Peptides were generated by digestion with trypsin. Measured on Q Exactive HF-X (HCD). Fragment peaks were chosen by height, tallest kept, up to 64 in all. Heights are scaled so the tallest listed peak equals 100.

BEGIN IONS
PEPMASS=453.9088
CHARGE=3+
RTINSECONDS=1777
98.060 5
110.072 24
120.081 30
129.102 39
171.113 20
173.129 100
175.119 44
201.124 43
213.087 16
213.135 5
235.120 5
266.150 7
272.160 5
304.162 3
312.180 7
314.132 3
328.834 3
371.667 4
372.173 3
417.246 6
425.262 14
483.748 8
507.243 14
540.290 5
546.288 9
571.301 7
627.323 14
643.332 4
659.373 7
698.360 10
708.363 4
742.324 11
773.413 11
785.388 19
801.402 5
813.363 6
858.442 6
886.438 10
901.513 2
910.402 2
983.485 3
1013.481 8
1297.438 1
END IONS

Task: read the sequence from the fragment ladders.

The uncharged mass of the precursor at m/z 453.9088 (3+) is 1358.705 Da.

y fragments, read from the C-terminus, starting with one water and one proton (19.018):
y1 175.119: +156.101 = R
y2 304.162: +129.043 = E
y3 417.246: +113.084 = L/I
y4 546.288: +129.042 = E
y5 659.373: +113.085 = L/I
y6 773.413: +114.040 = N
y7 901.513: +128.100 = K
Delta mass, final y ion to intact peptide (MH+): 458.20 = an unassigned stretch

That gives [458.20]KNLELER; these steps do not settle the rest. I and L are not distinguished.

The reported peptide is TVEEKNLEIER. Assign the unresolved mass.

TVEE weighs 458.201, for the gap of 458.20.
Peptide mass: 1358.704 Da (calculated).

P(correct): 99%
Assignments:
* 173.129 = a_2
* 175.119 = y_1
* 201.124 = b_2
* 304.162 = y_2
* 417.246 = y_3
* 546.288 = y_4
* 571.301 = y_9-H2O 2+
* 659.373 = y_5
* 773.413 = y_6
* 901.513 = y_7